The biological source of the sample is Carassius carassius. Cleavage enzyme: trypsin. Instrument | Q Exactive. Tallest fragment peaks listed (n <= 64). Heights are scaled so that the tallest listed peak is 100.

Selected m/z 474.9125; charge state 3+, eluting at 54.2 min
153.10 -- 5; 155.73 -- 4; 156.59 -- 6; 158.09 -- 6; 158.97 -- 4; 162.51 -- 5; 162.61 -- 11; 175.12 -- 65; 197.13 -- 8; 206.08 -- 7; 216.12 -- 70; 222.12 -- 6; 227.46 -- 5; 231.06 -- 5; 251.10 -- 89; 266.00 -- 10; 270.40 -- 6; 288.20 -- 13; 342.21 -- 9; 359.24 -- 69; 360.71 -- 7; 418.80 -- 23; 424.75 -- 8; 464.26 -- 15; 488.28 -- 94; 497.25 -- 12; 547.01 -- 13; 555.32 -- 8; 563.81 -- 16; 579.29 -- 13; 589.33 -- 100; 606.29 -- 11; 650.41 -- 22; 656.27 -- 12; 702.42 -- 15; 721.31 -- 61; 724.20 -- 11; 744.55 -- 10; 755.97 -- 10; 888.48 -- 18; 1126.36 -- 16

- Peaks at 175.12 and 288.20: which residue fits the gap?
  The gap comes to 113.08. The residue that fits is leucine or isoleucine (L/I), residue mass 113.08.

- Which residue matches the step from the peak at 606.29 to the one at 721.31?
  The interval measures 115.02 and matches aspartate (D), residue mass 115.03.

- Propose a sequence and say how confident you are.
  DYQKADITEALR
Posterior probability: 0.99

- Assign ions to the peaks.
  158.09: y1-NH3
175.12: y1
251.10: a2
288.20: y2
342.21: y3-NH3
359.24: y3
488.28: y4
563.81: y10-H2O(2+)
589.33: y5
606.29: b5
702.42: y6
721.31: b6
888.48: y8

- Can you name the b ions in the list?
  b5 and b6.

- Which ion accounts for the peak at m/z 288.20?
  The peak at m/z 288.20 is the ion y2, which here means the last 2 residues (LR), charge 1+.

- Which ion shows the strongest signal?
  Identity of m/z 589.33: y5 - the last 5 residues (TEALR), charge 1+.

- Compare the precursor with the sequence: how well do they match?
  Compared with the calculated m/z (474.9123), the error amounts to +0.4 ppm.